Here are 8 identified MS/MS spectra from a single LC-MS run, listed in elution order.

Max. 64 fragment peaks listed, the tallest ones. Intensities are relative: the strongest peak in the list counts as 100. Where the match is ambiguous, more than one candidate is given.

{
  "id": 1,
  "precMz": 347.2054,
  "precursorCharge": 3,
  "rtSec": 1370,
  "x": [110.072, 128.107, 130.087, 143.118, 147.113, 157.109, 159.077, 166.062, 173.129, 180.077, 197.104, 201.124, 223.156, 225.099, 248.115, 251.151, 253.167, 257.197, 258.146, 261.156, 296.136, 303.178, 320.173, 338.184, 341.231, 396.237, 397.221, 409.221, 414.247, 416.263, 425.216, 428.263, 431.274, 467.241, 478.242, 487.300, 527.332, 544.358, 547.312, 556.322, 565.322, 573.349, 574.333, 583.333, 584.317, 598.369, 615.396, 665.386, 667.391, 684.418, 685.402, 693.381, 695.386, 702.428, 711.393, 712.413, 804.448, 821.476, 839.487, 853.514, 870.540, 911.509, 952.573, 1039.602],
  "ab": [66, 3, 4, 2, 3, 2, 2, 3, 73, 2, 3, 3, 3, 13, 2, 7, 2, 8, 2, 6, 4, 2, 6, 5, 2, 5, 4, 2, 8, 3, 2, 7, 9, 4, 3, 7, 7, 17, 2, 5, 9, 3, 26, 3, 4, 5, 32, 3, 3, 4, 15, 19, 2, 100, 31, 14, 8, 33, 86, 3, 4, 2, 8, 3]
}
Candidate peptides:
* SLHSAIRQK (99%)
Explained intensity: 74% | Backbone bonds with an ion: 7 of 8
What each peak is: 147.113 = y1; 431.274 = y3; 544.358 = y4; 615.396 = y5; 702.428 = y6; 839.487 = y7; 952.573 = y8; 201.124 = b2; 338.184 = b3; 425.216 = b4; 130.087 = y1-NH3; 258.146 = y2-NH3; 414.247 = y3-NH3; 527.332 = y4-NH3; 598.369 = y5-NH3; 684.418 = y6-H2O; 685.402 = y6-NH3; 821.476 = y7-H2O; 320.173 = b3-H2O; 478.242 = b5-H2O; 173.129 = a2; 397.221 = a4; 1039.602 = precursor; 159.077 = internal SA; 197.104 = internal HS-CO; 223.156 = internal LH-CO; 225.099 = internal HS; 251.151 = internal LH; 296.136 = internal HSA; 341.231 = internal AIR; 409.221 = internal LHSA; 428.263 = internal SAIR; 110.072 = imm H

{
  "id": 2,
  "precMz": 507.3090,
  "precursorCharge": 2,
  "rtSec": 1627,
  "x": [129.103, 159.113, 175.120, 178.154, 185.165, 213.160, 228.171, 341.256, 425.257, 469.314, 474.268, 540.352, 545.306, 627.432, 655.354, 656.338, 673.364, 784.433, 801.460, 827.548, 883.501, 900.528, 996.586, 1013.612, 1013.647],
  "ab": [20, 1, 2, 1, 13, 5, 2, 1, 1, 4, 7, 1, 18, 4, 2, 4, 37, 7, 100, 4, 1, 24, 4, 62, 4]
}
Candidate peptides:
* IVKQAGLER (99%)
Explained intensity: 88% | Backbone bonds with an ion: 6 of 8
What each peak is: 175.120 = y1; 474.268 = y4; 545.306 = y5; 673.364 = y6; 801.460 = y7; 900.528 = y8; 213.160 = b2; 341.256 = b3; 469.314 = b4; 540.352 = b5; 655.354 = y6-H2O; 656.338 = y6-NH3; 784.433 = y7-NH3; 883.501 = y8-NH3; 185.165 = a2; 1013.612 = precursor; 228.171 = internal VK

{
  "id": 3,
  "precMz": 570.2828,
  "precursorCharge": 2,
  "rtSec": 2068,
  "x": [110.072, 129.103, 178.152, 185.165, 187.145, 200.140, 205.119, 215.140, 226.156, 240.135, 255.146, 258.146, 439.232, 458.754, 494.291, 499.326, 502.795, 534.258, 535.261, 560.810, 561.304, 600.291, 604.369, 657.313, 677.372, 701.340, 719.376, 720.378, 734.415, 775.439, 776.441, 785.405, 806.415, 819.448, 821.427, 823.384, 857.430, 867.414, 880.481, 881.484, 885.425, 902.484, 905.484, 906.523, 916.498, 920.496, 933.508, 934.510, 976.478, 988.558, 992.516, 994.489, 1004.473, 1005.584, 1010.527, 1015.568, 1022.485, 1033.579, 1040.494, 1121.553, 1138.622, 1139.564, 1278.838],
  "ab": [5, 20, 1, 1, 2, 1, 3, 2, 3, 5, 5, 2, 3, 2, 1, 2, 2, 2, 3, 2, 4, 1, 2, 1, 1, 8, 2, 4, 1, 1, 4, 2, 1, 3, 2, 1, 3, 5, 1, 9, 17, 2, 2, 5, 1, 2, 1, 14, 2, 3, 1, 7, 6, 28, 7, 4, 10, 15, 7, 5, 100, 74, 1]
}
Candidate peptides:
* REQWTPSHV (90%)
Explained intensity: 33% | Backbone bonds with an ion: 4 of 8
What each peak is: 255.146 = y2; 439.232 = y4; 600.291 = b4; 701.340 = b5; 885.425 = b7; 1022.485 = b8; 867.414 = b7-H2O; 1004.473 = b8-H2O; 857.430 = a7; 994.489 = a8; 1139.564 = precursor; 110.072 = imm H
Likely interfering peptide: KEFEGKTLVS, charge 2, m/z 569.31; its peaks: 205.119 = y2; 258.146 = b2; 534.258 = b4; 604.369 = y6; 719.376 = b6; 880.481 = y8; 933.508 = b8

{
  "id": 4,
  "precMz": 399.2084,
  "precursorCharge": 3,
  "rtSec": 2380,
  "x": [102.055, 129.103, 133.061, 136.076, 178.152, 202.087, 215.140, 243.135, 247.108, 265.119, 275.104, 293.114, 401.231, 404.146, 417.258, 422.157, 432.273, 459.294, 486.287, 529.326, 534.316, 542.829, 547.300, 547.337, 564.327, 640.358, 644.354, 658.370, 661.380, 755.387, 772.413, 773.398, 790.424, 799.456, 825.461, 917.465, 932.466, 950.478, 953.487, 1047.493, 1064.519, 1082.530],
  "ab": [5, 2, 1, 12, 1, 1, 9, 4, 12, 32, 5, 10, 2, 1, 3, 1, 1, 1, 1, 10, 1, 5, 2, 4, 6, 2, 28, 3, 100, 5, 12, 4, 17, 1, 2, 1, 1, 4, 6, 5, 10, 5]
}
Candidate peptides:
* IEYEPFRKN (99%)
Explained intensity: 84% | Backbone bonds with an ion: 7 of 8
What each peak is: 133.061 = y1; 417.258 = y3; 564.327 = y4; 661.380 = y5; 790.424 = y6; 953.487 = y7; 1082.530 = y8; 243.135 = b2; 547.300 = y4-NH3; 644.354 = y5-NH3; 772.413 = y6-H2O; 773.398 = y6-NH3; 1064.519 = y8-H2O; 215.140 = a2; 265.119 = internal EY-CO; 275.104 = internal EY-H2O; 293.114 = internal EY; 401.231 = internal PFR; 404.146 = internal EYE-H2O; 422.157 = internal EYE; 432.273 = internal FRK; 529.326 = internal PFRK; 102.055 = imm E; 136.076 = imm Y

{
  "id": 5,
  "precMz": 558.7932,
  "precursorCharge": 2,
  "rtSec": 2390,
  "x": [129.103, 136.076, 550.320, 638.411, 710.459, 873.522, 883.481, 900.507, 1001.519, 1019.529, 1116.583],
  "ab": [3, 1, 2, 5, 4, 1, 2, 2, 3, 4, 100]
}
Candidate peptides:
* SEFDRPLRP (90%)
Explained intensity: 88% | Backbone bonds with an ion: 3 of 8
What each peak is: 638.411 = y5; 900.507 = y7; 1001.519 = b8; 883.481 = y7-NH3; 1116.583 = precursor

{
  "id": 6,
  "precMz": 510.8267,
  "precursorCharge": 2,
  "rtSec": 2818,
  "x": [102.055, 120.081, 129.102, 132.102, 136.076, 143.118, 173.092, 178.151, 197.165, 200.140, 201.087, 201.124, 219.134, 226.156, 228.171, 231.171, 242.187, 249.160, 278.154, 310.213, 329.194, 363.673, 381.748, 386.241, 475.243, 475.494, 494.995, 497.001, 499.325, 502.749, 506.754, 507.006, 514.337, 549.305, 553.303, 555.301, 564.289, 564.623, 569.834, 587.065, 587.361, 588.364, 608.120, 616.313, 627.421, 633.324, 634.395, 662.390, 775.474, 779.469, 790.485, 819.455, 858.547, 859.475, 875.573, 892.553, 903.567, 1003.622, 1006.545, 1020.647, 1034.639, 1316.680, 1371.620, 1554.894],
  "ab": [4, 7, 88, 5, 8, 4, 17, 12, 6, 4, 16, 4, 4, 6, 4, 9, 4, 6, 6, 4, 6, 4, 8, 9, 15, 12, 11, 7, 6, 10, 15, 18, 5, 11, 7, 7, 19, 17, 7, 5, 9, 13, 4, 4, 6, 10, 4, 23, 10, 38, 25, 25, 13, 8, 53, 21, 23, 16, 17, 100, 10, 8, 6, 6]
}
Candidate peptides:
* KLSGKLYLV (99%)
Explained intensity: 35% | Backbone bonds with an ion: 7 of 8
What each peak is: 231.171 = y2; 779.469 = y7; 892.553 = y8; 242.187 = b2; 386.241 = b4; 514.337 = b5; 627.421 = b6; 790.485 = b7; 903.567 = b8; 249.160 = b5-NH3 2+; 875.573 = a8; 1020.647 = precursor; 136.076 = imm Y

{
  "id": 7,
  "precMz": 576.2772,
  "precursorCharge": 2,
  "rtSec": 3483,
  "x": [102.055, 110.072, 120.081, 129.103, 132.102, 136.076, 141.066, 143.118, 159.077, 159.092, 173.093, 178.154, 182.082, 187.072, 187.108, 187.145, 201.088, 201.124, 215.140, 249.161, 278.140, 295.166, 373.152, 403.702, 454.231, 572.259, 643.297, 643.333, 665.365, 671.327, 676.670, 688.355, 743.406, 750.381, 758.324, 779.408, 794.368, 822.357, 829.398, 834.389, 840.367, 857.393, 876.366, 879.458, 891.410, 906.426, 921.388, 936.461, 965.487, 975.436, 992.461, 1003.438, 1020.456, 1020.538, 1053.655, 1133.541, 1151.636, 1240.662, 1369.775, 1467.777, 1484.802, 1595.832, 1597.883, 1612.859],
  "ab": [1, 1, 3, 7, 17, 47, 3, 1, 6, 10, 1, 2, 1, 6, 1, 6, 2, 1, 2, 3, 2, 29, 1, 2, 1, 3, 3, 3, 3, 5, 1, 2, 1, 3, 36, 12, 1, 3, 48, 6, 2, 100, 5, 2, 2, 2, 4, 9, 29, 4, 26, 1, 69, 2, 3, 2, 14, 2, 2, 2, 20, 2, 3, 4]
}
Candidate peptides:
* GEWNRDVYI (99%)
Explained intensity: 75% | Backbone bonds with an ion: 7 of 8
What each peak is: 132.102 = y1; 295.166 = y2; 665.365 = y5; 779.408 = y6; 965.487 = y7; 187.072 = b2; 373.152 = b3; 643.297 = b5; 758.324 = b6; 857.393 = b7; 1020.456 = b8; 840.367 = b7-NH3; 1003.438 = b8-NH3; 159.077 = a2; 829.398 = a7; 992.461 = a8; 572.259 = internal WNRD; 102.055 = imm E; 136.076 = imm Y; 159.092 = imm W

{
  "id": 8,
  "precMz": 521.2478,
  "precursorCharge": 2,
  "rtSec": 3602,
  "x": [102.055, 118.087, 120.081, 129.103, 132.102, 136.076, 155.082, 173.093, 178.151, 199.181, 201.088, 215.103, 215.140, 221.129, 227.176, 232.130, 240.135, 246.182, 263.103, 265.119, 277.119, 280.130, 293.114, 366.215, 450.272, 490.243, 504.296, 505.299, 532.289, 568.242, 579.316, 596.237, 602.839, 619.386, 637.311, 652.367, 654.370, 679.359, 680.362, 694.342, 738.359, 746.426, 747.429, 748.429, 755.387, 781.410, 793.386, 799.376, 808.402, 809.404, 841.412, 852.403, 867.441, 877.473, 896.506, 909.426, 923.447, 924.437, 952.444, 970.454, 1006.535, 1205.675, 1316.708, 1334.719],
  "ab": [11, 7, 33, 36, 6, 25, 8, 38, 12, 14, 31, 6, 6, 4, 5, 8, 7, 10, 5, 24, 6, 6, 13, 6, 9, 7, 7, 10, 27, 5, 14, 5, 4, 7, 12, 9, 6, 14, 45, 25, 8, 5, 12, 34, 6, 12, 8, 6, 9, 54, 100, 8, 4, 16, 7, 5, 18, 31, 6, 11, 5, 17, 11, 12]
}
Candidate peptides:
* AEFDEGFKV (99%)
Explained intensity: 32% | Backbone bonds with an ion: 7 of 8
What each peak is: 118.087 = y1; 246.182 = y2; 450.272 = y4; 579.316 = y5; 694.342 = y6; 841.412 = y7; 970.454 = y8; 201.088 = b2; 952.444 = y8-H2O; 173.093 = a2; 102.055 = imm E; 120.081 = imm F
Likely interfering peptide: REGFFTNGL, charge 2, m/z 520.76; its peaks: 132.102 = y1; 490.243 = b4; 637.311 = b5; 738.359 = b6; 852.403 = b7; 909.426 = b8

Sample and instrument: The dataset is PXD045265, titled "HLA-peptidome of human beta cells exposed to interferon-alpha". Source species: Homo sapiens. A protease was not used on the sample before the peptides were measured. Data were collected on Q Exactive HF.